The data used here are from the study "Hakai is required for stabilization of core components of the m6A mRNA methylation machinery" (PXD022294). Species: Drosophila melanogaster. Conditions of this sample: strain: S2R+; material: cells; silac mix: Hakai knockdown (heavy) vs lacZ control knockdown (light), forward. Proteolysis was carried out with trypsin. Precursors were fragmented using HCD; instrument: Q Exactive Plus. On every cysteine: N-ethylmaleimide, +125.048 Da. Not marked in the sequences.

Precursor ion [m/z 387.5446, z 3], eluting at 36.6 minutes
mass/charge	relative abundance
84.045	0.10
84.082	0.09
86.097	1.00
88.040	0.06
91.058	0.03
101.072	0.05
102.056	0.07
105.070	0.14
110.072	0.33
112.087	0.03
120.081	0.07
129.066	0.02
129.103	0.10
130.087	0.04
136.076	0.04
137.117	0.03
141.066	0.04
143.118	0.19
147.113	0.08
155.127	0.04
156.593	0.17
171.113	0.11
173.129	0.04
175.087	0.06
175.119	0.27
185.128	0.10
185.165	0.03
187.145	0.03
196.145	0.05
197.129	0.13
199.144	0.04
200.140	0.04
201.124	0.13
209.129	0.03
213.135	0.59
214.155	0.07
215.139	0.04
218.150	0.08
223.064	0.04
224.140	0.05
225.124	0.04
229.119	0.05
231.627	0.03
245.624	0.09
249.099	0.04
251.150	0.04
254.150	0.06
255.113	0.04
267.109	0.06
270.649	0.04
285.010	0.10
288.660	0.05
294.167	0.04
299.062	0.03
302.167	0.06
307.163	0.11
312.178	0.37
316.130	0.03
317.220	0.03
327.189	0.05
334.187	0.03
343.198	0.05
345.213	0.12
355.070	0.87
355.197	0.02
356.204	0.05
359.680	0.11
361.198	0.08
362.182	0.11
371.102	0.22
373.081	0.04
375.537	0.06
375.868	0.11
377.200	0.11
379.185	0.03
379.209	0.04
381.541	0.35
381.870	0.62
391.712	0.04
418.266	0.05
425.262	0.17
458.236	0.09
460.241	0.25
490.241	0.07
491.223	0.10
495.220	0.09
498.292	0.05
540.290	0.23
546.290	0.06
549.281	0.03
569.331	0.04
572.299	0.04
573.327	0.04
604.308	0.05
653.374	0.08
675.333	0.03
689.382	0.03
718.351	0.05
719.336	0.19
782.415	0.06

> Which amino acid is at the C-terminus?
Arginine, symbol R.

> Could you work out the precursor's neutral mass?
The value is 1159.612 Da, the product of (m/z − 1.00728) and 3.

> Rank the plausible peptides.
QLHELDLHR 0.99

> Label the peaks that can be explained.
m/z 84.045: imm(E-H2O)
m/z 86.097: imm(L/I)
m/z 88.040: imm(D)
m/z 101.072: a1+
m/z 102.056: imm(E)
m/z 110.072: imm(H)
m/z 112.087: imm(R-NH3)
m/z 156.593: y2++
m/z 175.119: y1+
m/z 201.124: int. LD-CO
m/z 213.135: y3++
m/z 214.155: a2+
m/z 224.140: b2-H2O+
m/z 225.124: b2-NH3+
m/z 229.119: int. LD
m/z 245.624: b4-H2O++
m/z 249.099: int. HE-H2O
m/z 251.150: int. LH
m/z 267.109: int. HE
m/z 270.649: y4++
m/z 294.167: y2-H2O+
m/z 302.167: b5-H2O++
m/z 307.163: y7+++
m/z 312.178: y2+
m/z 327.189: y5++
m/z 359.680: b6-H2O++
m/z 361.198: b3-H2O+
m/z 362.182: b3-NH3+
m/z 379.209: b3+
m/z 381.541: parent-H2O+++
m/z 381.870: parent-NH3+++
m/z 391.712: y6++
m/z 425.262: y3+
m/z 460.241: y7++
m/z 490.241: b4-H2O+
m/z 491.223: b4-NH3+
m/z 495.220: int. HELD
m/z 540.290: y4+
m/z 604.308: b5-NH3+
m/z 653.374: y5+
m/z 718.351: b6-H2O+
m/z 719.336: b6-NH3+
m/z 782.415: y6+